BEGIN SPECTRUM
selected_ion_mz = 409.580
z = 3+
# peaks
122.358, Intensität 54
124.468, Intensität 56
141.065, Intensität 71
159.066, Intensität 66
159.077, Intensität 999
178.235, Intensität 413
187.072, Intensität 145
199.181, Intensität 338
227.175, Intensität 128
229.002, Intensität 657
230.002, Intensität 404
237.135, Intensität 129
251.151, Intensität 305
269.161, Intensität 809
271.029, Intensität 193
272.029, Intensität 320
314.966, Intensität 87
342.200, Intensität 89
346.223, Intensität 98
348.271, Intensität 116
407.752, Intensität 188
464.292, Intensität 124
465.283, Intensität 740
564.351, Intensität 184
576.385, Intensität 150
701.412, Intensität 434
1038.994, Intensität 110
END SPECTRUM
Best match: DALLLHVPVHI
Est. probability: 0.99
PTMs: none
Molecular formula: C58H95N15O14
Monoisotopic mass: 1225.7183 Da
Cleavages seen: 7 of 10
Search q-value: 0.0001
Precursor neutral mass: 1225.718 Da
Identified fragments:
mz,ion
159.077,a2
187.072,b2
199.181,internal LL-CO
227.175,internal LL
237.135,internal HV
251.151,y2-H2O
269.161,y2
407.752,y7++
464.292,y8++
465.283,y4
564.351,y5
701.412,y6

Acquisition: Species listed for the study: Spodoptera frugiperda and Trichoplusia ni. Recorded for this sample: strain: High Five; material: cells; extract: tryptic peptides, high pH reversed-phase prefractionated; method: MaxQuant Andromeda peak list, HCD FTMS. The digesting enzyme was trypsin. These are deconvoluted peaks, so an ion of higher charge, the precursor included, can appear at its 1+ m/z.